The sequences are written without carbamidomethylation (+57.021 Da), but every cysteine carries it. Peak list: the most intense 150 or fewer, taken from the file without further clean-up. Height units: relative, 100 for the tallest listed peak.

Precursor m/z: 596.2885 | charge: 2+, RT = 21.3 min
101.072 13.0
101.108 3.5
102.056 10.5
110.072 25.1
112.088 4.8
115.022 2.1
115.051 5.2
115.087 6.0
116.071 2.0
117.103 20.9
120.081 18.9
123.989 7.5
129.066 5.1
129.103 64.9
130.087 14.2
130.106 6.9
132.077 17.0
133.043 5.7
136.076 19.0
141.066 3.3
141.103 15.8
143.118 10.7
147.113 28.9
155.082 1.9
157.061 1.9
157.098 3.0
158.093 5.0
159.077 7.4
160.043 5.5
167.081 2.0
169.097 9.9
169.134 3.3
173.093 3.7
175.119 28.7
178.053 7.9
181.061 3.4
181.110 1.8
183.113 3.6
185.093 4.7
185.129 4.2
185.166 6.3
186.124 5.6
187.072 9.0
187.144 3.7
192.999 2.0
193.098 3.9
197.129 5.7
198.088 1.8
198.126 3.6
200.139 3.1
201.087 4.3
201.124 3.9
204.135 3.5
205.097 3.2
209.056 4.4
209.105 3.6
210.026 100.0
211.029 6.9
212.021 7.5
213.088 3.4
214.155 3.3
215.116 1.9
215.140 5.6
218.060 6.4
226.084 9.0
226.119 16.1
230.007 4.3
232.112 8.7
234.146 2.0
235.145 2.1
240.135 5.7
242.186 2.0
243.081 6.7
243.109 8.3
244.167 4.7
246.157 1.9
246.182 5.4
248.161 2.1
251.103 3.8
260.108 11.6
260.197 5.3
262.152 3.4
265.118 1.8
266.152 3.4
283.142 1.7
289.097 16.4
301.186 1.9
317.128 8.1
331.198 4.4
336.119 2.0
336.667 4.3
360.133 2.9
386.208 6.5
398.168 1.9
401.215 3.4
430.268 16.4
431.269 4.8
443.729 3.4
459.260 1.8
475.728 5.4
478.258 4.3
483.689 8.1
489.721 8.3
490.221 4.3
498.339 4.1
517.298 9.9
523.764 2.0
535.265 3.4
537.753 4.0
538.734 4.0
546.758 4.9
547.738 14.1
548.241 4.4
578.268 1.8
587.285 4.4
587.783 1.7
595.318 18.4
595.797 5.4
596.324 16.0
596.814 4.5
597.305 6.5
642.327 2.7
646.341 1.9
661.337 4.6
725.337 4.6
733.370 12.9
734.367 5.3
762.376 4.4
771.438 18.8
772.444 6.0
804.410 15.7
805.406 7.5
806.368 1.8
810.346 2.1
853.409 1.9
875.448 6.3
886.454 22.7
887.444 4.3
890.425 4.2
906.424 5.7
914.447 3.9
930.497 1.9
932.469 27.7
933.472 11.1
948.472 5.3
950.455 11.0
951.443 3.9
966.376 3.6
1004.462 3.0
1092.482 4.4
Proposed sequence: VCGAASESPSVK
Certainty: secure
Close rivals: none
Modified residues: only the fixed ones | Formula: C48H82N14O19S | Calculated mass: 1190.5601 Da | Error: +1.9 ppm | Bonds covered: 10 of 11 | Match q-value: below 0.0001 | Protein match: Oxidoreductase NAD-binding domain-containing protein 1 (OXNAD1, Q96HP4) | Location: 68-79 | Observed mass: 1190.562 Da
Fragment ions: 101.108 immonium K, 102.056 immonium E, 129.103 y1-H2O, 130.087 y1-NH3, 130.106 y1-H2O isotope, 133.043 immonium C(cam), 147.113 y1, 232.112 a2, 246.182 y2, 260.108 b2, 317.128 b3, 430.268 y4, 431.269 y4 isotope, 517.298 y5, 537.753 y11-H2O 2+, 546.758 y11 2+, 587.285 parent-H2O 2+, 587.783 parent-H2O 2+ isotope, 646.341 y6, 733.370 y7, 734.367 y7 isotope, 804.410 y8, 805.406 y8 isotope, 875.448 y9, 932.469 y10, 933.472 y10 isotope

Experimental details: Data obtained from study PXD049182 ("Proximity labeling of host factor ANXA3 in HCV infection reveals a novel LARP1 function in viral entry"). Recorded for this sample: organism: Homo sapiens; hepatitis C virus; strain: Huh7.5; material: cell lysate streptavidin pull-down; extract: biotinylated proteins, streptavidin enrichment, in-gel trypsin digest. Peptides were produced with trypsin as the protease. Mass spectrometer: Q Exactive. Fragmentation method: HCD.